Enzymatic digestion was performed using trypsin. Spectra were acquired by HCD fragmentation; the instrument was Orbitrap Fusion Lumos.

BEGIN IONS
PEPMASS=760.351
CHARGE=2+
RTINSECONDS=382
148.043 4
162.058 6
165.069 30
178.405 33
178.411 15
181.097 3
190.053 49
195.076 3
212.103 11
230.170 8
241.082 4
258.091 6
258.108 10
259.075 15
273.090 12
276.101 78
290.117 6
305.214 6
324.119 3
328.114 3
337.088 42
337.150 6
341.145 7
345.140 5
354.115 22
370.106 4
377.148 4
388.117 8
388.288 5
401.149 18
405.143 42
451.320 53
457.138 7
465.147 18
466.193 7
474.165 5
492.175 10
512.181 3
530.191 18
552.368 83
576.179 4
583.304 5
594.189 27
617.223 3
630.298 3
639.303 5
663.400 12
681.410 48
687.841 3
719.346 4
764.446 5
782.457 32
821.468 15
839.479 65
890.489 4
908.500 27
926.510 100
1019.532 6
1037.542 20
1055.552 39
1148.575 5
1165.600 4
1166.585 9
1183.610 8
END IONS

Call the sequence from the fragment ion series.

The uncharged mass of the precursor at m/z 760.351 (2+) is 1518.687 Da.

y series, C-terminal residue first, counted from water plus a proton (19.018):
y1 451.320: +432.302 = K(+304.21)
y2 552.368: +101.048 = T
y3 681.410: +129.042 = E
y4 782.457: +101.047 = T
y5 839.479: +57.022 = G
y6 926.510: +87.031 = S
y7 1055.552: +129.042 = E
y8 1183.610: +128.058 = Q
Gap from the last y ion to MH+: 336.08 = a stretch that the mass alone does not identify

Reading from the N-terminal end, the b series starts at a proton (1.007):
b1 190.053: +189.046 = M(+15.99) with the terminal +42.01
b2 337.088: +147.035 = M(+15.99)
b3 465.147: +128.059 = Q
b4 594.189: +129.042 = E

Calculated mass 1518.687 Da; matched peptide (+42.01)-M(+15.99)M(+15.99)QESGTETK(+304.21).

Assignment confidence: 0.99
What each peak is:
a1: 162.058
b1: 190.053
int(QE): 258.108
b2-64: 273.090
int(M(+15.99)Q): 276.101
whole tag: 305.214
b2: 337.088
int(QES): 345.140
b3-64: 401.149
int(M(+15.99)QE): 405.143
y1: 451.320
b3: 465.147
int(M(+15.99)QES): 492.175
b4-64: 530.191
y2: 552.368
b4-18: 576.179
y8-18^2+: 583.304
b4: 594.189
b5-64: 617.223
y3-18: 663.400
y3: 681.410
y4-18: 764.446
y4: 782.457
y5-18: 821.468
y5: 839.479
y6-18: 908.500
y6: 926.510
y7-18: 1037.542
y7: 1055.552
y8-18: 1165.600
y8-17: 1166.585
y8: 1183.610